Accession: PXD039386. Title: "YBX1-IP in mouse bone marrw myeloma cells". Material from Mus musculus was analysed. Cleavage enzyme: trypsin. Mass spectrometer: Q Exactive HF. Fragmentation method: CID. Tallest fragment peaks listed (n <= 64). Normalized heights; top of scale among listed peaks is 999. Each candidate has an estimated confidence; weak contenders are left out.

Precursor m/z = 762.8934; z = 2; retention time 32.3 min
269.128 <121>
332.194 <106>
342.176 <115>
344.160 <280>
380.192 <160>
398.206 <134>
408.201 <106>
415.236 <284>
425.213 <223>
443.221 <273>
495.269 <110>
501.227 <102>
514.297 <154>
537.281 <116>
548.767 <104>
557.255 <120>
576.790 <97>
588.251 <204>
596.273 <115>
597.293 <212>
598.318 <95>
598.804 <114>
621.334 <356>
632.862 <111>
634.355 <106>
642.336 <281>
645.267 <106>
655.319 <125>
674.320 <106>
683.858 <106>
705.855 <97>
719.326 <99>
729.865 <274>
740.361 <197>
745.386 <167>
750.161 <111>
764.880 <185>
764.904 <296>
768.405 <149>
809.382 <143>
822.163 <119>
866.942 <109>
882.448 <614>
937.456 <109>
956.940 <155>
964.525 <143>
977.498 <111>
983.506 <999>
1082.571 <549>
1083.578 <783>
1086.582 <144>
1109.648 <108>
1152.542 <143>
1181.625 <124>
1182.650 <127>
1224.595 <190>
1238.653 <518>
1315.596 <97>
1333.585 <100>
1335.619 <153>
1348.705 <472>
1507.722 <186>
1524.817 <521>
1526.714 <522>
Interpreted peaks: y7 983.506, y6 882.448, y8 1082.571, y10 1238.653, y11-H2O 1348.705, y4 621.334, b4 344.160, b5 443.221, b5-H2O 425.213, b8-NH3 740.361, y5 768.405, y9 1181.625, b3-H2O 269.128, y11++ 683.858
Interpretation: GTQGVVTNFE[Carbamidomethyl]IFR - 70%; or another sequence or form - 30%
Precursor neutral mass: 1523.772 Da